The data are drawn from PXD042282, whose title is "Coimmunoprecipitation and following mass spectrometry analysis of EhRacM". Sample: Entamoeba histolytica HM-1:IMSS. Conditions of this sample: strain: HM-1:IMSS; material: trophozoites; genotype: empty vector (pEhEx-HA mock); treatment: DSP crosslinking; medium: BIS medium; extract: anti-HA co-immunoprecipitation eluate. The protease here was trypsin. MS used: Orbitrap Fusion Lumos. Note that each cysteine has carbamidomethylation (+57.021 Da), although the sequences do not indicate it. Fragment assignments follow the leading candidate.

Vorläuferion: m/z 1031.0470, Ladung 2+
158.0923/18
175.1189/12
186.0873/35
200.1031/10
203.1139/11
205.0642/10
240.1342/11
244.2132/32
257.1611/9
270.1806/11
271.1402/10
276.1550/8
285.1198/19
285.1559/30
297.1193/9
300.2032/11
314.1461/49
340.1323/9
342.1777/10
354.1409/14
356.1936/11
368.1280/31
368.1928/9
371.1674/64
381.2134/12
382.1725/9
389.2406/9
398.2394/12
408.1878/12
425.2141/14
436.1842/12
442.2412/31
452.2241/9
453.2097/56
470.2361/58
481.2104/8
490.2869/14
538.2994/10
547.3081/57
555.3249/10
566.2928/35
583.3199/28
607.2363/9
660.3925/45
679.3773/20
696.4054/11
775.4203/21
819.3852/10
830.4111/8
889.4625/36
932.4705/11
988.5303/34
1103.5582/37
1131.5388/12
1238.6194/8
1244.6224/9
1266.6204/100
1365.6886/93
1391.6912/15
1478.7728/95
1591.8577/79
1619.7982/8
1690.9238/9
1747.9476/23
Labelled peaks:
276.16	y2 +EK
389.24	y3 +L
490.29	y4 +T
547.31	y5 +G
660.39	y6 +I
775.42	y7 +D
889.46	y8 +N
988.53	y9 +V
1103.56	y10 +D
1266.62	y11 +Y
1365.69	y12 +V
1478.77	y13 +I
1591.86	y14 +I
1690.92	y15 +V
1747.95	y16 +G
186.09	b2 +NA
314.15	b3 +Q
371.17	b4 +G
470.24	b5 +V
583.32	b6 +I
696.41	b7 +I
297.12	b3-NH3
354.14	b4-NH3
452.22	b5-H2O
453.21	b5-NH3
566.29	b6-NH3
679.38	b7-NH3
158.09	a2
442.24	a5
555.32	a6
200.10	internal-AQ
270.18	internal-GVI
285.16	internal-QGV
356.19	internal-AQGV
398.24	internal-QGVI
Match: NAQGVIIVYDVNDIGTLEK
Probability correct: 99%
Modified residues: none
Matched intensity: 77%
Cleavages seen: 16 of 18
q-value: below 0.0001
Protein match: Rab family GTPase (EHI_153690, A0A8U0WNZ6)
Location: 82-100
Species: Entamoeba histolytica